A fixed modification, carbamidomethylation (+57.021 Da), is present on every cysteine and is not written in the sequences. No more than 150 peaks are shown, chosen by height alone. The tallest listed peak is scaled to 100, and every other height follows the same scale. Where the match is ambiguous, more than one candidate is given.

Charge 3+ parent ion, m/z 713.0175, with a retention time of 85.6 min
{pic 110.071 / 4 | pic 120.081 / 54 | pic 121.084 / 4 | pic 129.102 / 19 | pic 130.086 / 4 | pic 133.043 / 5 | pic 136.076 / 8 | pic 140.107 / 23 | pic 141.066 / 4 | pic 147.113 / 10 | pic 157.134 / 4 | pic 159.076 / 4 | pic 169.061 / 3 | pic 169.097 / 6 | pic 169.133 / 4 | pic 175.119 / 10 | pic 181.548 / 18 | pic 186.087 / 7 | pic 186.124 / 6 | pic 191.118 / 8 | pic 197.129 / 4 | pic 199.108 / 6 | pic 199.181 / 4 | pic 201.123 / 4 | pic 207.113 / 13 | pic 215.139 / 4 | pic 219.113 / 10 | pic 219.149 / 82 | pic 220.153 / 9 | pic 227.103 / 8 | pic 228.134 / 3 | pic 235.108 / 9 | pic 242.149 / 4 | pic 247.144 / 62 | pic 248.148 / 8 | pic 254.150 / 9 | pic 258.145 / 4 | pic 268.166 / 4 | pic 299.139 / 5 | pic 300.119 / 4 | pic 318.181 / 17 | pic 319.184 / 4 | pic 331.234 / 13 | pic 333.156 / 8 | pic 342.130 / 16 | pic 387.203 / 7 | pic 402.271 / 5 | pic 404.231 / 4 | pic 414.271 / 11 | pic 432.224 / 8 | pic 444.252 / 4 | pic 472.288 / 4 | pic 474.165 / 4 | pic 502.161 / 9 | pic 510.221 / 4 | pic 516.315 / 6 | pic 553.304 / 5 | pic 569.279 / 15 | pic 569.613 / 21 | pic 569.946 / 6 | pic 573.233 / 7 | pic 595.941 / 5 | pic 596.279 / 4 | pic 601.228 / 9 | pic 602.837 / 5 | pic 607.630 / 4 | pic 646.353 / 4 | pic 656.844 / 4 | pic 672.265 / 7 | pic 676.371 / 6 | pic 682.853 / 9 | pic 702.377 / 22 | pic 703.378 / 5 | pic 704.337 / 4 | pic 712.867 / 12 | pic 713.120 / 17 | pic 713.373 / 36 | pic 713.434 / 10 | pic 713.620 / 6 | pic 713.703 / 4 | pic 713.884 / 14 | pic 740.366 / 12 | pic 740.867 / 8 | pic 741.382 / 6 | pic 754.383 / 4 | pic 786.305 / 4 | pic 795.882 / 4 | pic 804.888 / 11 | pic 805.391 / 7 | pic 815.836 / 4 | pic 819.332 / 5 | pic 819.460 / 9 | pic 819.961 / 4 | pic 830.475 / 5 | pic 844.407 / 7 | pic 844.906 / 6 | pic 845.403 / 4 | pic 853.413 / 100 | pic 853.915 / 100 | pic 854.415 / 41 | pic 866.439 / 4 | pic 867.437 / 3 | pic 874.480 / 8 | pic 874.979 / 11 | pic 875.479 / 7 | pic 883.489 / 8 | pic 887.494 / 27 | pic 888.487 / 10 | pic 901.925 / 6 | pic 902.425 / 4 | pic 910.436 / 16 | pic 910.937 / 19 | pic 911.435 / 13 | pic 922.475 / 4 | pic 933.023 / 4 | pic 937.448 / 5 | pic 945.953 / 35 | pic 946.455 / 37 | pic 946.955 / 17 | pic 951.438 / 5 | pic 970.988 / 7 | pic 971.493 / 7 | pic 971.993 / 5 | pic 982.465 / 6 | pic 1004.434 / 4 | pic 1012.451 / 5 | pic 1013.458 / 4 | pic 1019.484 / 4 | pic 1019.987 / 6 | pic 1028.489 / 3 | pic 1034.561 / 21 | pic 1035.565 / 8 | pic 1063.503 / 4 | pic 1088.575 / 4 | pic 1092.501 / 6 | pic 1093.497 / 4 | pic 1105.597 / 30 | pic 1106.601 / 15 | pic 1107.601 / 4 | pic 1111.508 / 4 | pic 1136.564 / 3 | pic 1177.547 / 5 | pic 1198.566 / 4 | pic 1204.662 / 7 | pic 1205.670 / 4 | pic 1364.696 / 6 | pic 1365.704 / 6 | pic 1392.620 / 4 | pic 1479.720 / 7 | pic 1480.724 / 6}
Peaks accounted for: 147.11 [y1]; 331.23 [y2]; 402.27 [y3]; 516.32 [y4]; 702.38 [y6]; 830.48 [y7]; 887.49 [y8]; 444.25 [y8++]; 1034.56 [y9]; 1105.60 [y10]; 553.30 [y10++]; 1204.66 [y11]; 602.84 [y11++]; 1364.70 [y12]; 682.85 [y12++]; 1479.72 [y13]; 740.37 [y13++]; 804.89 [y14++]; 853.41 [y15++]; 910.44 [y16++]; 945.95 [y17++]; 1019.48 [y18++]; 247.14 [b2]; 318.18 [b3]; 432.22 [b4]; 129.10 [y1-H2O]; 130.09 [y1-NH3]; 1088.58 [y10-NH3]; 795.88 [y14-H2O++]; 844.41 [y15-H2O++]; 901.93 [y16-NH3++]; 937.45 [y17-NH3++]; 219.15 [a2]; 404.23 [a4]; 186.09 [internal AN]; 186.12 [internal GK]; 191.12 [internal FA-CO]; 199.11 [internal PE-CO]; 219.11 [internal FA]; 227.10 [internal PE]; 333.16 [internal FAN]; 342.13 [internal PED]; 502.16 [internal PEDC]; 601.23 [internal PEDCV]; 672.27 [internal PEDCVA]; 120.08 [F immonium]; 133.04 [C(cam) immonium]; 121.08 [F immonium isotope]; 220.15 [a2 isotope]; 248.15 [b2 isotope]; 319.18 [b3 isotope]; 703.38 [y6 isotope]; 740.87 [y13++ isotope]; 805.39 [y14++ isotope]; 844.91 [y15-H2O++ isotope]; 845.40 [y15-H2O++ 2nd isotope]; 853.92 [y15++ isotope]; 854.42 [y15++ 2nd isotope]; 902.43 [y16-NH3++ isotope]; 910.94 [y16++ isotope]; 911.44 [y16++ 2nd isotope]; 946.46 [y17++ isotope]; 946.96 [y17++ 2nd isotope]; 1019.99 [y18++ isotope]; 1035.57 [y9 isotope]; 1106.60 [y10 isotope]; 1107.60 [y10 2nd isotope]; 1205.67 [y11 isotope]; 1365.70 [y12 isotope]; 1480.72 [y13 isotope]
Top candidate: VFANPEDCVAFGKGENAK(+56.03)K
Certainty: 90%
Modifications: propionylation on K18
Molecular formula: C94H145N25O30S
Precursor mass error: -0.1 ppm
Bonds covered: 17 of 18
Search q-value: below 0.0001
From protein: Microsomal glutathione S-transferase 1 (MGST1, P10620)
Protein positions: 43-61
Organism: Homo sapiens
Measured neutral mass: 2136.031 Da

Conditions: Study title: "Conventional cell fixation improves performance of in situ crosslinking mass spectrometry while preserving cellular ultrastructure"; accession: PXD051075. The study's record names Escherichia coli and Homo sapiens. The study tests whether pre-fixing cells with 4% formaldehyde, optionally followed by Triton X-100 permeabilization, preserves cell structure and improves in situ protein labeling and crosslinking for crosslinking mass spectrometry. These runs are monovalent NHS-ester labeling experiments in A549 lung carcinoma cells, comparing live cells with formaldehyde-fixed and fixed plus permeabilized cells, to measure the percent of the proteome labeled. Digest: trypsin. Fragmentation was carried out by HCD, with Orbitrap Eclipse as the instrument.